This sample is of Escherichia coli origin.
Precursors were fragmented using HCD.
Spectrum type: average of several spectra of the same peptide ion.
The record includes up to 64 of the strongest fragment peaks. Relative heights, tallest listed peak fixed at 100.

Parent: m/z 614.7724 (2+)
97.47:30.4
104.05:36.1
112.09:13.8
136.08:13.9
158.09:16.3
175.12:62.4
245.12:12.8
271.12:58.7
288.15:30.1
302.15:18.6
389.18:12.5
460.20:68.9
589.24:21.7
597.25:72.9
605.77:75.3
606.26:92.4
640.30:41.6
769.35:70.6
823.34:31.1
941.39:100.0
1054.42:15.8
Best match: MRGDEAYSGSR
Probability correct: 99%
Formula: C48H77N17O19S; Matched intensity: 88%; Source protein: Tryptophanase (tnaA, P0A853); Protein positions: 68-78; Protein's organism: Escherichia coli; Stretches of unproven order: M1-R2, G3-D4, A6-Y7, S8-S10
Labelled peaks:
175.12  y1 +R
640.30  y6
769.35  y7 +E
941.39  y9 +GD
288.15  b2 +MR
460.20  b4 +GD
589.24  b5 +E
823.34  b7 +AY
1054.42  b10 +SGS
158.09  y1-NH3
245.12  y2-NH3
302.15  y3-NH3
389.18  y4-NH3
271.12  b2-NH3
605.77  p-H2O++
606.26  p-NH3++
104.05  M immonium
112.09  R-NH3 immonium
136.08  Y immonium